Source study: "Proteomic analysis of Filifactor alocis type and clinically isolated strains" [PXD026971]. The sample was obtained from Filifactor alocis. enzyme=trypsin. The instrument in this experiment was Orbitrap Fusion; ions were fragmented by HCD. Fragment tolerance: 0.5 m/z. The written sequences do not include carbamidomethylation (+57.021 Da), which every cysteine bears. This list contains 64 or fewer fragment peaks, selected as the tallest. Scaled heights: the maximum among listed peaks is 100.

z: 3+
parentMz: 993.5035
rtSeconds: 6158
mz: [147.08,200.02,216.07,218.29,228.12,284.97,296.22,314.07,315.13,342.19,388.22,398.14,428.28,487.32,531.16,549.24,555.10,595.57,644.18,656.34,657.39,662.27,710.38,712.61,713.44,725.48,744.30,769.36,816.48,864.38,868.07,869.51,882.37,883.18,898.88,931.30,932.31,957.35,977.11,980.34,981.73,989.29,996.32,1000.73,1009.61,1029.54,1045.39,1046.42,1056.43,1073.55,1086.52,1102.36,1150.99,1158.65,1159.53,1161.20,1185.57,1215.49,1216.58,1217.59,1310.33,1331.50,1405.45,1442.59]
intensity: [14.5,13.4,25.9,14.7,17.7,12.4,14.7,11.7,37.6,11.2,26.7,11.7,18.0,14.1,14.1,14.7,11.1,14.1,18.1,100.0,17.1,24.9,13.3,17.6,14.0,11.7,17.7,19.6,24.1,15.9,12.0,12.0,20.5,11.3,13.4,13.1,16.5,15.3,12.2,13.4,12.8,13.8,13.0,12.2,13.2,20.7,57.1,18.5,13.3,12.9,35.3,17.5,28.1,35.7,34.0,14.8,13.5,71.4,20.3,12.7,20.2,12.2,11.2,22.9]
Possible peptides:
1) SGAVISM[Oxidation]PGMM[Oxidation]DTILNLGLNDETVVGLAK [0.55]
2) SGAVISM[Oxidation]PGM[Oxidation]MDTILNLGLNDETVVGLAK [0.45]
Protein: Pyruvate, phosphate dikinase (ppdK, D6GPQ7)
Position in protein: 93-121
Species: Filifactor alocis
Matched peaks (first sequence): 147.08 y(1); 200.02 y(2)-H2O; 216.07 b(3); 218.29 y(2); 315.13 b(4); 388.22 y(4); 428.28 b(5); 487.32 y(5); 644.18 b(7)-H2O; 662.27 b(7); 712.61 b(14)++; 769.36 b(15)++ or y(15)-H2O++; 816.48 y(8); 882.37 b(17)++; 931.30 y(9); 1045.39 y(10); 1046.42 y(10) iso1; 1158.65 y(11); 1215.49 y(12); 1216.58 y(12) iso1; 1310.33 b(13); 1442.59 y(14)